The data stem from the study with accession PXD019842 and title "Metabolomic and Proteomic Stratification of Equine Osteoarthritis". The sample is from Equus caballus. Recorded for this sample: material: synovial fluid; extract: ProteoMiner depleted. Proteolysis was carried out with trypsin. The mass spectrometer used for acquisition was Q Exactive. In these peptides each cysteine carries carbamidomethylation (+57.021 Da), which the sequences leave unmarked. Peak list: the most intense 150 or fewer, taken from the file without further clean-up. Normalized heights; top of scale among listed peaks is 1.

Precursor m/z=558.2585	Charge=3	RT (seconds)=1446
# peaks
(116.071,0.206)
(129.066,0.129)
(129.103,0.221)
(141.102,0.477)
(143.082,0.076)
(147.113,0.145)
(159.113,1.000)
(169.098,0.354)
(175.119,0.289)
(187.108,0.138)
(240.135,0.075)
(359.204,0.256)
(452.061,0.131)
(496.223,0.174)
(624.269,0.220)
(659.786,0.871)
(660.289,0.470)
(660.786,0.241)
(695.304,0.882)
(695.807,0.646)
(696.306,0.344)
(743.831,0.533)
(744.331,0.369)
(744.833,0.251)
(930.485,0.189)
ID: SVPAAGCPERCEPSR (prob. 0.90)
Formula: C66H109N23O24S2; Error: +4.7 ppm; Bond coverage: 6 of 14; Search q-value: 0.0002; Stretches of unproven order: S1-V2, G6-E12, P13-S14
Peak annotations:
int(AG): 129.066
int(AA): 143.082
a2: 159.113
b2-H2O: 169.098
y1: 175.119
b2: 187.108
int(PAA): 240.135
y3: 359.204
y13+++: 496.223
y10++: 624.269
y11++: 659.786
y11++ isotope: 660.289
y11++ 2nd isotope: 660.786
y12++: 695.304
y12++ isotope: 695.807
y12++ 2nd isotope: 696.306
y13++: 743.831
y13++ isotope: 744.331
y13++ 2nd isotope: 744.833